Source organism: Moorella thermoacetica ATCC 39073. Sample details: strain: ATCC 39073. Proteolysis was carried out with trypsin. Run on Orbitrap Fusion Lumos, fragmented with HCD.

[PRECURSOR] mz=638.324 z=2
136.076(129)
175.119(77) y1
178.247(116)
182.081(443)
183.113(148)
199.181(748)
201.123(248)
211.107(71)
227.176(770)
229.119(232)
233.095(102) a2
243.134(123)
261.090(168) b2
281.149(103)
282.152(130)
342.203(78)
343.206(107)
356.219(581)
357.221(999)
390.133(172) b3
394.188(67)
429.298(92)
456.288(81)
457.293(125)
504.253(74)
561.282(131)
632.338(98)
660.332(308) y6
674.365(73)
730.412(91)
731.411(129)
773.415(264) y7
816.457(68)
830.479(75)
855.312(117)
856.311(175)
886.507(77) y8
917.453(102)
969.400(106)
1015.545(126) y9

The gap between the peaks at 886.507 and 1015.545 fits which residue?
Delta = 129.038; match: glutamate (E) (residue mass 129.043).

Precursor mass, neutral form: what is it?
A neutral mass of 1274.633 Da follows from (m/z − 1.00728) × 2.

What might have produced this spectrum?
MEEILGVEEAR
Probability: 0.90

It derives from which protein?
Antitoxin (Moth_2334, Q2RG18), residues 59 to 69; number of other genes with the same peptide: 1.

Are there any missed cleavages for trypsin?
No site was missed.

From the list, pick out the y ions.
y1, y6, y7, y8 and y9.